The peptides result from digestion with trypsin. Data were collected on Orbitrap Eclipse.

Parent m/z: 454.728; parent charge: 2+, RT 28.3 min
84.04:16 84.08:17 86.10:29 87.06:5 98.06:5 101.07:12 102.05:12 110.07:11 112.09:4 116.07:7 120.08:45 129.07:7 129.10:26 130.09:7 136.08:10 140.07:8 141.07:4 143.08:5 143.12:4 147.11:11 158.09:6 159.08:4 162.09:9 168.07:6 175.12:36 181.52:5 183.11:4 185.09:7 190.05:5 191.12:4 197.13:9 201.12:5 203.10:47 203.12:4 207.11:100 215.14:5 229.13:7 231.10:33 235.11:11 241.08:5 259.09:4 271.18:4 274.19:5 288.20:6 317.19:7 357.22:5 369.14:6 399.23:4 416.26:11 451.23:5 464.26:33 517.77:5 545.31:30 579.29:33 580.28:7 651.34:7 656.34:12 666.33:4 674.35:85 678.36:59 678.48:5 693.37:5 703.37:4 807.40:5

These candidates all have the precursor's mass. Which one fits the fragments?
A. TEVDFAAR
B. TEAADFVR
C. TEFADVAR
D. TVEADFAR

A, namely TEVDFAAR. The counts of b and y ions that match are 7 for A, 5 for B, 4 for C and 4 for D.

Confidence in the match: firm, 99%
Peaks accounted for: y_6 678.36, a_2 203.10, imm F 120.08, y_1 175.12, y_5 579.29, b_2 231.10, y_4 464.26, imm E-H2O 84.04, imm E 102.05, y_3 317.19, y_2-NH3 229.13, y_1-NH3 158.09, y_7 807.40, imm R-NH3 112.09